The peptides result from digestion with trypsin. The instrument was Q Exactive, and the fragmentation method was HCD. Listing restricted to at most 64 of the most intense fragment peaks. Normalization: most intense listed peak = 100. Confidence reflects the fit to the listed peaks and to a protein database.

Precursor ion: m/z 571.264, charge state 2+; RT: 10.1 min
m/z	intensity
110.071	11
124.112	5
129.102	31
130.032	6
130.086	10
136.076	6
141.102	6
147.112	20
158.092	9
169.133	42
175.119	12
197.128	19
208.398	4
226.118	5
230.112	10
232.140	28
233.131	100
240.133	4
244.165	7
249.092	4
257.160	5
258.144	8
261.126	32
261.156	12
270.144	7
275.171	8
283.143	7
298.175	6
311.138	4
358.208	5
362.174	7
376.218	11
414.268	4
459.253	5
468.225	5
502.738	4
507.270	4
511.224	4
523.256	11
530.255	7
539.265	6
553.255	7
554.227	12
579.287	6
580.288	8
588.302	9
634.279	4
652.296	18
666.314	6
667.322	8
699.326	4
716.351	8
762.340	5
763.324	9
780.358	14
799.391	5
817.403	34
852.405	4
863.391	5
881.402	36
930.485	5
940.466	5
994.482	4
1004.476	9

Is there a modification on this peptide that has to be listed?
Yes, it bears oxidation on M1 and oxidation on M6.

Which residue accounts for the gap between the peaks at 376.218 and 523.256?
Peak-to-peak difference 147.038; matches methionine (M) with oxidation, residue mass 147.035.

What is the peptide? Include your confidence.
M[Oxidation]LTQEM[Oxidation]TQK [0.99]

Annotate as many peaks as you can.
129.102 -> y1-H2O, 130.086 -> y1-NH3, 147.112 -> y1, 197.128 -> b2-CH4SO, 230.112 -> int TQ, 233.131 -> a2, 249.092 -> int M[Oxidation]T, 257.160 -> y2-H2O, 258.144 -> y2-NH3, 261.126 -> b2, 275.171 -> y2, 298.175 -> b3-CH4SO, 358.208 -> y3-H2O, 362.174 -> b3, 376.218 -> y3, 459.253 -> y4-CH4SO, 523.256 -> y4, 539.265 -> prec-CH4SO²⁺, 588.302 -> y5-CH4SO, 634.279 -> y5-H2O, 652.296 -> y5, 762.340 -> y6-H2O, 763.324 -> y6-NH3, 780.358 -> y6, 817.403 -> y7-CH4SO, 863.391 -> y7-H2O, 881.402 -> y7, 930.485 -> y8-CH4SO, 994.482 -> y8

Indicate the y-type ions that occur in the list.
y1, y2, y3, y4, y5, y6, y7 and y8.